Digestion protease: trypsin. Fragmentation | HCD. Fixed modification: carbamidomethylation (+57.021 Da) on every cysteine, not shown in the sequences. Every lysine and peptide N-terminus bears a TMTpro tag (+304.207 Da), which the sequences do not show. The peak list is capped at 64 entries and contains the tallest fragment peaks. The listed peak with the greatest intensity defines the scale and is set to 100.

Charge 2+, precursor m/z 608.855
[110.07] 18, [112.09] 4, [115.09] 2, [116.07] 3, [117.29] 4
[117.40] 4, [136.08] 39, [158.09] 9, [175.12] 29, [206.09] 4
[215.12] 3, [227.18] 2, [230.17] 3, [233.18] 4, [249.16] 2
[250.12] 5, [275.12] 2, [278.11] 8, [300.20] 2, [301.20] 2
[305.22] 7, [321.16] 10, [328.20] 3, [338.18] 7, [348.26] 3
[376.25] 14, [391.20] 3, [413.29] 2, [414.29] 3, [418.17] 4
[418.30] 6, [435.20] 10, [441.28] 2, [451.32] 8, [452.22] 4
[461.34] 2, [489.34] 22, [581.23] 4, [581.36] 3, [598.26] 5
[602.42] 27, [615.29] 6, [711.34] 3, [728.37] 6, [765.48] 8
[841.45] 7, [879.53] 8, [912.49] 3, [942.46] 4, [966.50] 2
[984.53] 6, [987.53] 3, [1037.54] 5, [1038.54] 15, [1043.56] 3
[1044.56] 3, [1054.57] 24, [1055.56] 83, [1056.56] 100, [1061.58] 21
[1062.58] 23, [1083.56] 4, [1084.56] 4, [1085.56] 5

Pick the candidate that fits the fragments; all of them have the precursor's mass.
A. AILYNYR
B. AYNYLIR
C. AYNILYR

Best fit: A

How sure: very high, 99%
Labelled peaks:
112.09	immonium R-NH3
136.08	immonium Y
158.09	y1-NH3
175.12	y1
305.22	tag ion
321.16	y2-NH3
338.18	y2
348.26	a1
376.25	b1
391.20	LYN internal
435.20	y3-NH3
452.22	y3
461.34	a2
489.34	b2
598.26	y4-NH3
602.42	b3
615.29	y4
711.34	y5-NH3
728.37	y5
765.48	b4
841.45	y6
879.53	b5